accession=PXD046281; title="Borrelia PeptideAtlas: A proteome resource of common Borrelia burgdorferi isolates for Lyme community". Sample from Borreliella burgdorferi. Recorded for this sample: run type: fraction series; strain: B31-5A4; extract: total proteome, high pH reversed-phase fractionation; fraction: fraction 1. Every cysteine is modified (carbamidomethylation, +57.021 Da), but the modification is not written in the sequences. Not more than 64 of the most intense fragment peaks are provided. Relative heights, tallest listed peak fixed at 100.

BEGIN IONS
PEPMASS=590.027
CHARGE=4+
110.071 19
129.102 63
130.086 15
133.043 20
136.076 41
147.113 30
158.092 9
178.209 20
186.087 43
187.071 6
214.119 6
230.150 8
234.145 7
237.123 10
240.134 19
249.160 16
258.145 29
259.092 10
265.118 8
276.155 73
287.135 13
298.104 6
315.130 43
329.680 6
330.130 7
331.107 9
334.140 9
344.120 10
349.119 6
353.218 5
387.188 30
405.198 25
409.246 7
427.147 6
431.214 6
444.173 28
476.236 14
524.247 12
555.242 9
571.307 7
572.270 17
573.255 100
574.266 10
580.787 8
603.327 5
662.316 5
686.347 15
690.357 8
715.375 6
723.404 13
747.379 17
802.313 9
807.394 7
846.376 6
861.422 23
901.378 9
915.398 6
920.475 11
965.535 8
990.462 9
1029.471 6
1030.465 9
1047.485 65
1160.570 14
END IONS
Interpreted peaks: 147.113 [y1] | 409.246 [y3] | 603.327 [y5] | 690.357 [y6] | 747.379 [y7] | 861.422 [y8] | 431.214 [y8++] | 990.462 [y9] | 1047.485 [y10] | 524.247 [y10++] | 1160.570 [y11] | 580.787 [y11++] | 662.316 [y12++] | 230.150 [b2] | 287.135 [b5++] | 686.347 [b6] | 846.376 [b7] | 129.102 [y1-H2O] | 130.086 [y1-NH3] | 1029.471 [y10-H2O] | 1030.465 [y10-NH3] | 572.270 [y11-NH3++] | 915.398 [b8-H2O] | 187.071 [internal GE] | 237.123 [internal TY-CO] | 265.118 [internal TY] | 331.107 [internal CST-H2O] | 344.120 [internal NND] | 349.119 [internal CST] | 110.071 [immonium H] | 133.043 [immonium C(cam)] | 136.076 [immonium Y]
Best hit: TKNNDICSTYIGENGSGHYVK
Estimated confidence: 99%
Lower-ranked matches: none close
PTMs: only the fixed ones
Formula: C99H153N29O36S
Matched intensity: 45%
Precursor neutral mass: 2356.079 Da
Residues whose order the peaks leave open: T1-K2, N3-D5, S8-T9, G17-H18, Y19-V20